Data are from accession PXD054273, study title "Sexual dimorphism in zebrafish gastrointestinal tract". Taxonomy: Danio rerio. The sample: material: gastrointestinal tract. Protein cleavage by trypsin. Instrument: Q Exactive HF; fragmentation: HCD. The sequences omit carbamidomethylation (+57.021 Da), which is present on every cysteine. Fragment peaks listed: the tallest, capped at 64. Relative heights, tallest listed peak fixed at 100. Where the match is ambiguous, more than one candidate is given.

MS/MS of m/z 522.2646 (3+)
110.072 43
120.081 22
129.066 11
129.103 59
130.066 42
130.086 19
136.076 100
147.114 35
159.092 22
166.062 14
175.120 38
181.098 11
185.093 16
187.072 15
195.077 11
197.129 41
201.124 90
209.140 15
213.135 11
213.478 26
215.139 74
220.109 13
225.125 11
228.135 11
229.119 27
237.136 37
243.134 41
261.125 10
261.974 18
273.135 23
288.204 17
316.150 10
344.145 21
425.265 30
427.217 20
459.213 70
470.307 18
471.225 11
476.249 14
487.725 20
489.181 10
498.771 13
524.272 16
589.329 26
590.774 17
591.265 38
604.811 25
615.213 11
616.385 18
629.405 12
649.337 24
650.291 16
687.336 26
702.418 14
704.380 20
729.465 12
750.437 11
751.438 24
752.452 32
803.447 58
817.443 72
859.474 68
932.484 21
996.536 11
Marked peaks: 175.120: y1 +R, 288.204: y2 +L, 649.337: y5 +MET, 859.474: y7 +PI, 996.536: y8 +H, 498.771: y8++, 604.811: y10++ +PD, 243.134: b2 +EI, 225.125: b2-H2O, 215.139: a2, 110.072: imm. H
Leading candidate: EINPDHPIMETLR, 99%
Theoretical neutral mass: 1563.7715 Da; Precursor neutral mass: 1563.772 Da; Termini: one end was not made by the enzyme; Order not shown by the fragments: E1-I2, P4-D5, P7-I8, M9-T11